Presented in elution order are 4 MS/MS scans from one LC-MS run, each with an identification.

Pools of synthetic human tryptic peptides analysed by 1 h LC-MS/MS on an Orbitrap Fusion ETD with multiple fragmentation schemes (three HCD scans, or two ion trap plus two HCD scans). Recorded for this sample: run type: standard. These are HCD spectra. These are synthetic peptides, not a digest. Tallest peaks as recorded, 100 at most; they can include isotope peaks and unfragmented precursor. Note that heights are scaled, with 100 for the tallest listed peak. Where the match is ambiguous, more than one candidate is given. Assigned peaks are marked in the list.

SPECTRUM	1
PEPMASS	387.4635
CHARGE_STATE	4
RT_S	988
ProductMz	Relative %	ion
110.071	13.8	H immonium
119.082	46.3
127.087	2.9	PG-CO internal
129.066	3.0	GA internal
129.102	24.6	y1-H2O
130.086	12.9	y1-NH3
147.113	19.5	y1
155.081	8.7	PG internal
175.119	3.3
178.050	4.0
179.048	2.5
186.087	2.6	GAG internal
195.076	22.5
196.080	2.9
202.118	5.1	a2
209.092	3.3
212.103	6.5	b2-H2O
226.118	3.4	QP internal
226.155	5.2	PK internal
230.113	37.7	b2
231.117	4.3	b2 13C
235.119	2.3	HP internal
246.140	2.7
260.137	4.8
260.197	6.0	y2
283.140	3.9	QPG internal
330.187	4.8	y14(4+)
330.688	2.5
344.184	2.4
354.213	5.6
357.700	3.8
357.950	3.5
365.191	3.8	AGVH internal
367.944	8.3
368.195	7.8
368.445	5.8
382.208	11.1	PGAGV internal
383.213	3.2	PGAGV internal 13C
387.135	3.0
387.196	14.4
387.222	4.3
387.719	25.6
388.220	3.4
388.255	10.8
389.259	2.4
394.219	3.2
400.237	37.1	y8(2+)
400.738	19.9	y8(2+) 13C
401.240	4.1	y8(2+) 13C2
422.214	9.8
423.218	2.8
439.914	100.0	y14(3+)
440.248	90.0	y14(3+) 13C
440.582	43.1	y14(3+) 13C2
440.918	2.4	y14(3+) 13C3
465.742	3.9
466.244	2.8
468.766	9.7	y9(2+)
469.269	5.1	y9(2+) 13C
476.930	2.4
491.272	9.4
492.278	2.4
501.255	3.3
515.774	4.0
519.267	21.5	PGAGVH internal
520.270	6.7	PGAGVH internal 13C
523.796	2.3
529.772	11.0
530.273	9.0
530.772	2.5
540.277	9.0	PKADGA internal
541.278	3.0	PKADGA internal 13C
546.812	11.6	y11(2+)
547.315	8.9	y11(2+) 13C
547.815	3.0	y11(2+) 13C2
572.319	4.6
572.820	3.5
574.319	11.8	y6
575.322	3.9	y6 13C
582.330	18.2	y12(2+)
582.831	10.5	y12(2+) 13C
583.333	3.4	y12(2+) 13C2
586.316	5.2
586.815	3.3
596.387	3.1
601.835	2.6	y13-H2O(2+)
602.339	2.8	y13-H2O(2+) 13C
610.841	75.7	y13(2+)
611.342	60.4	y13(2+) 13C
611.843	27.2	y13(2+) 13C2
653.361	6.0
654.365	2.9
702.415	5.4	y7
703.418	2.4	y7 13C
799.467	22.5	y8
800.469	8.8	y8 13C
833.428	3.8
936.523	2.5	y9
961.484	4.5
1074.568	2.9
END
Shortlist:
1. TQPGAGVHPKADGALK - 99%
Precursor mass error: -0.9 ppm | Order taken from the database: T1-Q2, G6-V7, A11-A14

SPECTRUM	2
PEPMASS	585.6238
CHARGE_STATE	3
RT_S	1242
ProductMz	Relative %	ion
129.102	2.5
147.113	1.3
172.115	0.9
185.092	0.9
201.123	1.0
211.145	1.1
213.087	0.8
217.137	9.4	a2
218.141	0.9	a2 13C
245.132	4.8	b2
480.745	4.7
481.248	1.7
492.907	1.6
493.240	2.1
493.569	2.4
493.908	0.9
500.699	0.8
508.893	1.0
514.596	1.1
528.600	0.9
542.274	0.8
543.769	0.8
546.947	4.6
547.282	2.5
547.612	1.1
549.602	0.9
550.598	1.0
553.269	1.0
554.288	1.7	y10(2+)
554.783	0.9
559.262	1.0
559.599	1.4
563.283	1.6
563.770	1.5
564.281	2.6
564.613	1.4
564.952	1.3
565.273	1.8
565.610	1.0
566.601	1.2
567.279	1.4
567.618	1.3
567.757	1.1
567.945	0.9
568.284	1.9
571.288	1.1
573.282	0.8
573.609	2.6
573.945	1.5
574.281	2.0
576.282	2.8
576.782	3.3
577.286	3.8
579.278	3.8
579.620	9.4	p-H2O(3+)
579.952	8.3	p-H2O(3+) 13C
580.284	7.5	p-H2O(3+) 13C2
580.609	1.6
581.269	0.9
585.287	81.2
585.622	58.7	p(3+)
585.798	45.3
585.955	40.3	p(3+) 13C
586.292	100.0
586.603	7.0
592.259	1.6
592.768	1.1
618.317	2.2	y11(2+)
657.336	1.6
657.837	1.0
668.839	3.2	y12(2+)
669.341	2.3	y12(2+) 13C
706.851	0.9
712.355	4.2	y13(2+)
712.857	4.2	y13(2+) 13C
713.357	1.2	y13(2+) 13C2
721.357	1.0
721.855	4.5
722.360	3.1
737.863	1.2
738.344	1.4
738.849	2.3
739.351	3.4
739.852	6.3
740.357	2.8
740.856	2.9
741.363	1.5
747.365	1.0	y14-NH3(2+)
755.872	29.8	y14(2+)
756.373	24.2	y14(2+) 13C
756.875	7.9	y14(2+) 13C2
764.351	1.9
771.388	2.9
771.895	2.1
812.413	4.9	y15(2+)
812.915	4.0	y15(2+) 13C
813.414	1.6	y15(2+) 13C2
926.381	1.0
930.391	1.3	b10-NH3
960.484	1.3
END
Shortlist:
1. MLSSTQNAGGSYQRVR - 90%
Precursor mass error: -1.9 ppm | Order taken from the database: N7-R16

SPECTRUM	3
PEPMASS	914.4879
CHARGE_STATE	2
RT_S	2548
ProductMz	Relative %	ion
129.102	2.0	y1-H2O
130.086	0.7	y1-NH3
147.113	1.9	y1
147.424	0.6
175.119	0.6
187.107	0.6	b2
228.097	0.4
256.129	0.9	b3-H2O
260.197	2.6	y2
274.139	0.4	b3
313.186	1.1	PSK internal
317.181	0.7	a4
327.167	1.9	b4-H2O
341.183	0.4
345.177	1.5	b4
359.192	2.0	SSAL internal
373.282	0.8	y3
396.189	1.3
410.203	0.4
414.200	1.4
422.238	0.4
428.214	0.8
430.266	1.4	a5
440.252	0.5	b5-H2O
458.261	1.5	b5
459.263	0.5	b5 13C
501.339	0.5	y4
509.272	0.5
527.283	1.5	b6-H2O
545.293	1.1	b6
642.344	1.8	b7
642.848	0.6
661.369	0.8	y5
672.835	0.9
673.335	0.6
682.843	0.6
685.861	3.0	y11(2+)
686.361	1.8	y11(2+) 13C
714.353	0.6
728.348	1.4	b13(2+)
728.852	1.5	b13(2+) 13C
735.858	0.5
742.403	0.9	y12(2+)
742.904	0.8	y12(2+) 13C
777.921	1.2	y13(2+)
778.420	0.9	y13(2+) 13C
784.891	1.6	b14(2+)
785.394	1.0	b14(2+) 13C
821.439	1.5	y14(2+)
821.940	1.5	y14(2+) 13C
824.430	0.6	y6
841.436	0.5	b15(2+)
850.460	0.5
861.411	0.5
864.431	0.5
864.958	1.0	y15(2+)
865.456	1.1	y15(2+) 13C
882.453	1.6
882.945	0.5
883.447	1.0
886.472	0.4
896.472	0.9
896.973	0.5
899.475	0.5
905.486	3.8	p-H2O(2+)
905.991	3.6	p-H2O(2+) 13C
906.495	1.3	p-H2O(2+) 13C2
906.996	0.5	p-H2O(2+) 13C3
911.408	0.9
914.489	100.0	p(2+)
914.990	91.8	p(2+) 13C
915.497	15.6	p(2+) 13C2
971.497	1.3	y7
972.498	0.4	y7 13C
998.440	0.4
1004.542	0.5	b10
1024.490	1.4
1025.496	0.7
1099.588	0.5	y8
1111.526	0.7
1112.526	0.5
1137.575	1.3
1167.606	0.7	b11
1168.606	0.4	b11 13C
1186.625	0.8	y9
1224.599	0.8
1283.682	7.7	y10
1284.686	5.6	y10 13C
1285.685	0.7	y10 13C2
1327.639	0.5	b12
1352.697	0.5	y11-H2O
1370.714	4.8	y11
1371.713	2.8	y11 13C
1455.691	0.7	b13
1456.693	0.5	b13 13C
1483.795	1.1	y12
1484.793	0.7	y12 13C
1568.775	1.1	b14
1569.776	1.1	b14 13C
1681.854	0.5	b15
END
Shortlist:
1. VSSALSPSKFYC(cam)QLIK - 99%
Precursor mass error: +0.7 ppm | Order taken from the database: none

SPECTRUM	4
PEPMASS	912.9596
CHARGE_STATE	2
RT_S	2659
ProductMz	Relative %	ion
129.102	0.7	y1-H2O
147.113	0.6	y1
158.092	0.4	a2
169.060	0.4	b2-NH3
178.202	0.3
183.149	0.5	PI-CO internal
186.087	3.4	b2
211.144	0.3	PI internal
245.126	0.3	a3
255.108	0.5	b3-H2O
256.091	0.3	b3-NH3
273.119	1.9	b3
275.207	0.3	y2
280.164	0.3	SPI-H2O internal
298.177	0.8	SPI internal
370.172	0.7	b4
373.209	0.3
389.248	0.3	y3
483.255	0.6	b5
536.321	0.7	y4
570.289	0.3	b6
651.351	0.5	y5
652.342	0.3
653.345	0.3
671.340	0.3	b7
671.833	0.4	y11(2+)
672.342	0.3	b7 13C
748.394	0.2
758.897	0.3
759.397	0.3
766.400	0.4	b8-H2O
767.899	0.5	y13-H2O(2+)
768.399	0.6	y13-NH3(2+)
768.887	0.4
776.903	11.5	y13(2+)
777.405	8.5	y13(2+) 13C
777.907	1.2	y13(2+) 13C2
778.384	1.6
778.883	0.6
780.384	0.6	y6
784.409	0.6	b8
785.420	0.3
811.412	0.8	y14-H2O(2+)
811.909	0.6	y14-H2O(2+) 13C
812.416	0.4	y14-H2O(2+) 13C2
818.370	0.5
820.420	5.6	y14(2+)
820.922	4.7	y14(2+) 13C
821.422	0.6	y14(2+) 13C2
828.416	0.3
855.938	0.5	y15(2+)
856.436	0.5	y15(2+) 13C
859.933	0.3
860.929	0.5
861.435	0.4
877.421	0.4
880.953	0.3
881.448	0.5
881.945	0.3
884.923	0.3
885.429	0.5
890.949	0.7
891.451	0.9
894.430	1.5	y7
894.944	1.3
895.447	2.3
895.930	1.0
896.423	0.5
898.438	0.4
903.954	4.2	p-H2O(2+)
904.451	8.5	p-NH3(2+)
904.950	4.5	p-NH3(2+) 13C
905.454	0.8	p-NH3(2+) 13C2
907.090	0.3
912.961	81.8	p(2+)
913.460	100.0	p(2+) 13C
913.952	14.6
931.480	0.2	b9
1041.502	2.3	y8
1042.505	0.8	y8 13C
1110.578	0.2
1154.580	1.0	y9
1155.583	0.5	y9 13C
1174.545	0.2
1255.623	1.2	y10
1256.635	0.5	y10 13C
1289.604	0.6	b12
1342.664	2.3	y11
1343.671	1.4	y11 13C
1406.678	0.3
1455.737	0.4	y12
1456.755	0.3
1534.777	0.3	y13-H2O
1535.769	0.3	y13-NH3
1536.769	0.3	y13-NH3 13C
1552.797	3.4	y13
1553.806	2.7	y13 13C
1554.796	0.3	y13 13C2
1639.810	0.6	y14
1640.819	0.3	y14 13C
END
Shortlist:
1. NASPISTLFNEDFNKK - 99%
Precursor mass error: -0.4 ppm | Order taken from the database: none